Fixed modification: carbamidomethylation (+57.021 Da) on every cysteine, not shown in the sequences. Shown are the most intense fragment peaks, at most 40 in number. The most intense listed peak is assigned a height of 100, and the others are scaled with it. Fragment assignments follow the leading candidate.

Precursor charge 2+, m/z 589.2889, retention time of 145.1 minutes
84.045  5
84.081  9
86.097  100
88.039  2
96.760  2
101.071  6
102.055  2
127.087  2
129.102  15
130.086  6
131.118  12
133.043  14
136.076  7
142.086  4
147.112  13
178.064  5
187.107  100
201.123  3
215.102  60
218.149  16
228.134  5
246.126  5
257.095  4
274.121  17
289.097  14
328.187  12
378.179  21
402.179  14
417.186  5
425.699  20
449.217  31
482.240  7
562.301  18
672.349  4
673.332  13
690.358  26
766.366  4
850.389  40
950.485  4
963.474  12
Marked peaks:
m/z 147.11: y1
m/z 218.15: y2
m/z 378.18: y3
m/z 449.22: y4
m/z 562.30: y5
m/z 690.36: y6
m/z 850.39: y7
m/z 425.70: y7 2+
m/z 963.47: y8
m/z 482.24: y8 2+
m/z 215.10: b2
m/z 328.19: b3
m/z 129.10: y1-H2O
m/z 130.09: y1-NH3
m/z 201.12: y2-NH3
m/z 673.33: y6-NH3
m/z 417.19: y7-NH3 2+
m/z 88.04: a1
m/z 187.11: a2
m/z 246.13: IC-CO internal
m/z 274.12: IC internal
m/z 289.10: CQ internal
m/z 402.18: ICQ internal
m/z 84.05: imm Q-NH3
m/z 84.08: imm K-NH3
m/z 86.10: imm L/I
m/z 101.07: imm Q
m/z 133.04: imm C(cam)
Possible peptides:
#1 DVICQIACAK, probability 0.99
Monoisotopic mass: 1176.5631 Da | Explained intensity: 91% | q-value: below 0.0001 | Measured neutral mass: 1176.563 Da

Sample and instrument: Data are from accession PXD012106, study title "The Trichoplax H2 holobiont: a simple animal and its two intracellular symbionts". This one is from Trichoplax sp. H2. The sample: material: whole animals. Protease: trypsin. MS instrument: Q Exactive | fragmentation: HCD.